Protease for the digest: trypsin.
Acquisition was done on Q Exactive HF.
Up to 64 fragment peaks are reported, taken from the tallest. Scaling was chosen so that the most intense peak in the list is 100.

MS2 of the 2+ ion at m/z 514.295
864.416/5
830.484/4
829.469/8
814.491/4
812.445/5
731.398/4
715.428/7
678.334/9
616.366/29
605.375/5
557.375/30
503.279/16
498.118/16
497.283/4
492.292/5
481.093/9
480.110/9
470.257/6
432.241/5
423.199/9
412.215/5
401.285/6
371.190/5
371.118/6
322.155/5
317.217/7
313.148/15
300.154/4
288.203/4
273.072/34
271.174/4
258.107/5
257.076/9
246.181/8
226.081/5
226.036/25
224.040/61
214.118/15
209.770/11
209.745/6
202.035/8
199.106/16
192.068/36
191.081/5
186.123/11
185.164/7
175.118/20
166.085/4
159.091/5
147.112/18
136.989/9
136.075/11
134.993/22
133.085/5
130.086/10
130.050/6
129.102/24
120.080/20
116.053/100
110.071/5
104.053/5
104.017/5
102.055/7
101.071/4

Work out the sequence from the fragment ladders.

The neutral mass calculated from the precursor m/z 514.295 and charge 2+ is 1026.575 Da.

y ions: C-terminus first, starting mass water plus a proton (19.018):
y1 147.112: +128.094 = K
y2 246.181: +99.069 = V
y3 317.217: +71.036 = A
y4 432.241: +115.024 = D
y5 503.279: +71.038 = A
y6 616.366: +113.087 = L/I
y7 715.428: +99.062 = V
y8 829.469: +114.041 = N
From: last y ion; to: whole peptide (MH+); difference: 198.11 = tentatively P + T, order unknown

Series: b; read from: N-terminus; start: a proton (1.007):
b2 199.106: +198.099 = tentatively P + T, order unknown
b3 313.148: +114.042 = N
b4 412.215: +99.067 = V

Putting the steps together: {198.099}NVLADAVK. This is not a full sequence. L = Leu or Ile.

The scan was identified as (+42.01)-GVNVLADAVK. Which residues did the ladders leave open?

198.099 Da is (+42.01)-GV, whose residues add up to 198.100.
Calculated mass 1026.571 Da; observed 1026.575 Da.

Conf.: 0.99
Peak labels: 129.102: y1-H2O; 130.086: y1-NH3; 147.112: y1; 199.106: b2; 246.181: y2; 313.148: b3; 317.217: y3; 412.215: b4; 432.241: y4; 503.279: y5; 616.366: y6; 715.428: y7; 812.445: y8-NH3; 829.469: y8